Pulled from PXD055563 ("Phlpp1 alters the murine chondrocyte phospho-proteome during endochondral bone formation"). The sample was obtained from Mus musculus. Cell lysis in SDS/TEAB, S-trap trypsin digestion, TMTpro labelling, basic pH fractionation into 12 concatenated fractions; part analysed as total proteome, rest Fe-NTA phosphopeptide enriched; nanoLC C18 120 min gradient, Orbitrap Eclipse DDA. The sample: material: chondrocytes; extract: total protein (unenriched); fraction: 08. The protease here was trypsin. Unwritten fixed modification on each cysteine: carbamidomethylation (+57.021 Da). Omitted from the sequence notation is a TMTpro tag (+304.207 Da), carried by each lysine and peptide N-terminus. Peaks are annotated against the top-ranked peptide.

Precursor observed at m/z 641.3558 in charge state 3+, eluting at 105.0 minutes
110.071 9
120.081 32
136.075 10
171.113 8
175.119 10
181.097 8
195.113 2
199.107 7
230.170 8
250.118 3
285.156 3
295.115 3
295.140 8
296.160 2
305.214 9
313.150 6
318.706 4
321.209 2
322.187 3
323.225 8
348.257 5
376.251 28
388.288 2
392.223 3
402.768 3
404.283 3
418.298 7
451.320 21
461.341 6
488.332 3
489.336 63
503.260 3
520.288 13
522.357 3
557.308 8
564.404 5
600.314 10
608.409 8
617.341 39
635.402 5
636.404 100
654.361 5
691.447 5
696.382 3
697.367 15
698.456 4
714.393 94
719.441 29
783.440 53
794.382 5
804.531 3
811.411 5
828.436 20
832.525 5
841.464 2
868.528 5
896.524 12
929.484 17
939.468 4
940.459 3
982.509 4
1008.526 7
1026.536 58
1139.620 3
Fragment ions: y1 +R 175.119 | y2 +F 322.187 | y4 +PT 520.288 | y5 +P 617.341 | y6 +P 714.393 | y7 +N 828.436 | y8 +T 929.484 | y9 +P 1026.536 | y10 +I 1139.620 | b1 +A 376.251 | b2 +I 489.336 | b3 +F 636.404 | b4 +M(ox) 783.440 | b5 +I 896.524 | y4-NH3 503.260 | y5-NH3 600.314 | y6-H2O 696.382 | y6-NH3 697.367 | y7-NH3 811.411 | y9-H2O 1008.526 | b4-CH4SO 719.441 | b5-CH4SO 832.525 | a1 348.257 | a2 461.341 | a3 608.409 | a5 868.528 | int. PT-CO 171.113 | int. PT-H2O 181.097 | int. PP 195.113 | int. PT 199.107 | int. PTN-H2O 295.140 | int. PPT 296.160 | int. PTN 313.150 | imm(F) 120.081 | tag ion 305.214
Assignment: AIFM(ox)IPTNPPPTFR (very high, 99%)
Modifications: oxidation on M4
Calculated monoisotopic mass: 1921.0456 Da
Precursor mass error: -0.0 ppm
Explained intensity: 83%
Bond coverage: 12 of 13
Neutral mass: 1921.046 Da
Stretches of unproven order: P11-T12